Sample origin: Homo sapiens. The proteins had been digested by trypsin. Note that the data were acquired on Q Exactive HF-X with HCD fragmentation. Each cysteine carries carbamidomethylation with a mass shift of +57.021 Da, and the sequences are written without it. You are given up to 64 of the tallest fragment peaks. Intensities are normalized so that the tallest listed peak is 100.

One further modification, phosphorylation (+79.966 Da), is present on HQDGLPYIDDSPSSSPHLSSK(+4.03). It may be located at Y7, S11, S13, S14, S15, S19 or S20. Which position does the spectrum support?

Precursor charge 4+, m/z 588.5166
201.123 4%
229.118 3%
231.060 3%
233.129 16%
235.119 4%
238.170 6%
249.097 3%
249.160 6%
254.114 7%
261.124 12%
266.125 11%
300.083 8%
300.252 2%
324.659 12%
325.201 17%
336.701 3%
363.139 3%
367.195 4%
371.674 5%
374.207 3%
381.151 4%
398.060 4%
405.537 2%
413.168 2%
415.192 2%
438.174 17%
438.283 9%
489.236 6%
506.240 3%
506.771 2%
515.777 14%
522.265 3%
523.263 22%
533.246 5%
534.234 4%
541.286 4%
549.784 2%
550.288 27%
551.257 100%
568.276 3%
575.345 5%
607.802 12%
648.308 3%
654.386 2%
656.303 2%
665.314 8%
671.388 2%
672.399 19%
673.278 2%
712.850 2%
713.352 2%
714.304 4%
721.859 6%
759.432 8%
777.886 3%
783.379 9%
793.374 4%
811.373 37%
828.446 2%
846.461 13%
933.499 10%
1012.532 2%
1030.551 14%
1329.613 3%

HQDGLPYIDDS(+79.97)PSSSPHLSSK(+4.03), with S11 as the site. When tested against y10 2+ at 515.777, y9 at 933.499 and y10 at 1030.551, the placement at S11 holds and the placement at S13 does not. Take y10 2+ at 515.777, y8 at 846.461 and y10 at 1030.551: this evidence fits S11 and not S14. Supporting ion data: y13 2+ at 714.304 and b7 at 811.373. Fit: S11, not Y7.

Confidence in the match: near certain
Marked peaks:
201.123 LS internal
229.118 ID internal
231.060 DD internal
233.129 PY-CO internal
235.119 PH internal
238.170 y2
249.097 b2-NH3
261.124 PY internal
266.125 b2
324.659 b6 2+
325.201 y3
336.701 y6 2+
363.139 b3-H2O
374.207 LPY internal
381.151 b3
398.060 DDS(+79.97) internal
438.174 b4
438.283 y4
489.236 PYID internal
506.771 y10-H2O 2+
515.777 y10 2+
522.265 PHLSS internal
523.263 a5
533.246 b5-H2O
534.234 b5-NH3
550.288 y11-H3PO4 2+
551.257 b5
575.345 y5
607.802 y12-H3PO4 2+
648.308 b6
654.386 y6-H2O
665.314 y13-H3PO4 2+
672.399 y6
714.304 y13 2+
721.859 y14-H3PO4 2+
759.432 y7
783.379 a7
811.373 b7
828.446 y8-H2O
846.461 y8
933.499 y9
1012.532 y10-H2O
1030.551 y10
1329.613 y13-H3PO4